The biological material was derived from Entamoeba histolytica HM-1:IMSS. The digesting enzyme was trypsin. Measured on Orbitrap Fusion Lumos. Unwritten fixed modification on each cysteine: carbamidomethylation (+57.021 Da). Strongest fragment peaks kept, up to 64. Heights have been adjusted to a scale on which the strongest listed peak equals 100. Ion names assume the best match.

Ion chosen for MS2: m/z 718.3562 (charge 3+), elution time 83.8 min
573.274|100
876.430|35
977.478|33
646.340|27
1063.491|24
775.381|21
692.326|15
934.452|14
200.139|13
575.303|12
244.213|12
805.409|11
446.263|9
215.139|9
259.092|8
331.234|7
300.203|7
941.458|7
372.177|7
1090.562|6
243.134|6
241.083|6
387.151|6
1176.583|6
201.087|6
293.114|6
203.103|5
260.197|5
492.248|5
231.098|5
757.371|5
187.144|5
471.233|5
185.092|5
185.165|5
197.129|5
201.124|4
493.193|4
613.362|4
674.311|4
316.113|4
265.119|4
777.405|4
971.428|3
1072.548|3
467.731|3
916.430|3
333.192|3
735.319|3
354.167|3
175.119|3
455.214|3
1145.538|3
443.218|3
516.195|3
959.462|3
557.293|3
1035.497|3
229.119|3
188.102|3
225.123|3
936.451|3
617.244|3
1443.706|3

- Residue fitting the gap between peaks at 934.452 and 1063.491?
  The gap is 129.039, which matches glutamate (E), residue mass 129.043.

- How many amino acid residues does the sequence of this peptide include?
  The peptide has 19 residues.

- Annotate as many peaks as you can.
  {"260.20": "y2", "331.23": "y3", "446.26": "y4", "575.30": "y5", "646.34": "y6", "775.38": "y7", "876.43": "y8", "977.48": "y9", "1090.56": "y10", "200.14": "b2", "492.25": "b4", "692.33": "b6", "805.41": "b7", "934.45": "b8", "467.73": "b8^2", "1063.49": "b9", "1176.58": "b10", "557.29": "y5-H2O", "757.37": "y7-H2O", "959.46": "y9-H2O", "1072.55": "y10-H2O", "674.31": "b6-H2O", "1035.50": "a9", "185.09": "TT-H2O internal", "187.14": "LT-CO internal", "197.13": "LT-H2O internal", "201.09": "EA internal", "203.10": "TT internal", "215.14": "LT internal", "225.12": "EI-H2O internal", "231.10": "TE internal", "241.08": "EE-H2O internal", "243.13": "EI internal", "259.09": "EE internal", "265.12": "YE-CO internal", "293.11": "YE internal", "316.11": "AED internal", "354.17": "EIE-H2O internal", "372.18": "EIE internal", "387.15": "AEDA internal", "493.19": "YEAE internal"}

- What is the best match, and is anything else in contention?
  AKYEAEIEELTTEAEDALK (confidence 0.99)

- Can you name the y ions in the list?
  y2, y3, y4, y5, y6, y7, y8, y9 and y10.